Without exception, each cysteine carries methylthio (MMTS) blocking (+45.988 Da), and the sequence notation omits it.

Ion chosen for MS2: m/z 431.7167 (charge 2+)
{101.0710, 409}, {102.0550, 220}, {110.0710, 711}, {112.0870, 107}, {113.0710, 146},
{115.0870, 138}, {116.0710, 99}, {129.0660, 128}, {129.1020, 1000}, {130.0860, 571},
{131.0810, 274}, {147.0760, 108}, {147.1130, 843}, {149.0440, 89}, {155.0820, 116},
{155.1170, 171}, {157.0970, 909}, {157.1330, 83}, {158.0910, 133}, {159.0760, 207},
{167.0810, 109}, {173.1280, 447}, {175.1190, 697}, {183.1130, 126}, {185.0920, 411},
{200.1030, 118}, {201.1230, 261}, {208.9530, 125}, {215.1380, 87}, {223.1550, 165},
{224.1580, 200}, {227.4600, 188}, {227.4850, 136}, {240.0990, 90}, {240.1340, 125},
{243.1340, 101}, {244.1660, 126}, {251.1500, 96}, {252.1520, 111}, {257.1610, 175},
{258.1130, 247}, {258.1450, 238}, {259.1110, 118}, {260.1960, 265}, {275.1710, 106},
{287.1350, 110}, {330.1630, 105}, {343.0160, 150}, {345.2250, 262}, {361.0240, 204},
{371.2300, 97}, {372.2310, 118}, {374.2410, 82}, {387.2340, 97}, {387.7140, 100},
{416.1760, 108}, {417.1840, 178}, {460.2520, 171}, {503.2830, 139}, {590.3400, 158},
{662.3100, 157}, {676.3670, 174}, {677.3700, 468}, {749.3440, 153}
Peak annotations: y1 175.1190, y3 345.2250, y4 460.2520, y6 662.3100, y7 749.3440, b2 201.1230, y1-NH3 158.0910, y2-NH3 257.1610, b2-H2O 183.1130, a2 173.1280, immonium R-NH3 112.0870
Sequence: LSSDDAVR
Est. probability: 98%
Mods: none | Formula: C34H59N11O15 | Error: -0.4 ppm | Bonds covered: 5 of 7 | From protein: TRAF3-interacting protein 1 (TRAF3IP1, Q8TDR0) | Protein positions: 119-126 | Order not shown by the fragments: S3-D4, A6-V7

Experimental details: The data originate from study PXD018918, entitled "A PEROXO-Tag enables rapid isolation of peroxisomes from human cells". The sample was taken from Homo sapiens. Conditions of this sample: strain: HEK293T; material: whole-cell lysate; extract: none (whole-cell digest); pool: Control-PEROXO and HA-PEROXO cells combined, high pH fractionated. Digestion protease: trypsin. Acquisition was done on Q Exactive HF-X.